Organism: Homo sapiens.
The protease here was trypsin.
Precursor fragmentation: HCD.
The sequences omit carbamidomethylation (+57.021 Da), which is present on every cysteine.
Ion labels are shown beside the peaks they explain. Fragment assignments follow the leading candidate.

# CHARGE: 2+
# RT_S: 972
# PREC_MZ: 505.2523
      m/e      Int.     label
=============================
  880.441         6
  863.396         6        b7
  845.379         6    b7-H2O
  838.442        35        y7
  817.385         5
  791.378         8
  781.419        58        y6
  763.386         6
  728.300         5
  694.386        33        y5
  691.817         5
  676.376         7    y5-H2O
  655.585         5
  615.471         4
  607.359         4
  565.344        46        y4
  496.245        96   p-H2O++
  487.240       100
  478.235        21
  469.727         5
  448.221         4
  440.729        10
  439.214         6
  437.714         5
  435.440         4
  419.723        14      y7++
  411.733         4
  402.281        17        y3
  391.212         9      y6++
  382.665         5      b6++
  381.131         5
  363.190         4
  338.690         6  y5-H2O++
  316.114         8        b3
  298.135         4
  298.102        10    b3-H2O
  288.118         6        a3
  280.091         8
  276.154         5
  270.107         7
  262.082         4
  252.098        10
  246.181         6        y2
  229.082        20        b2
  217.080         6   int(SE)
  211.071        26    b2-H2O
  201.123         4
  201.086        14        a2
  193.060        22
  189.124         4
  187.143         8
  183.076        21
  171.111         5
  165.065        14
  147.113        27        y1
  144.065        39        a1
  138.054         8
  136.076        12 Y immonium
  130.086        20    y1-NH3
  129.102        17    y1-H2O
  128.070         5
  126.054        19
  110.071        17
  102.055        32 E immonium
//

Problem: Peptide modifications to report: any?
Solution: Yes. To report: acetylation on the N-terminus.

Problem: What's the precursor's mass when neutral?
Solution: In daltons, 1008.490, from (m/z − 1.00728) × 2.

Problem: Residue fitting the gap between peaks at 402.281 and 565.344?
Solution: The residue matching the gap of 163.063 is tyrosine (Y), residue mass 163.063.

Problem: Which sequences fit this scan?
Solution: [Acetyl]-EGSEYRVK
Conf.: 99%
Also possible: none

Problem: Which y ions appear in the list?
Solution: y1, y2, y3, y4, y5, y6 and y7.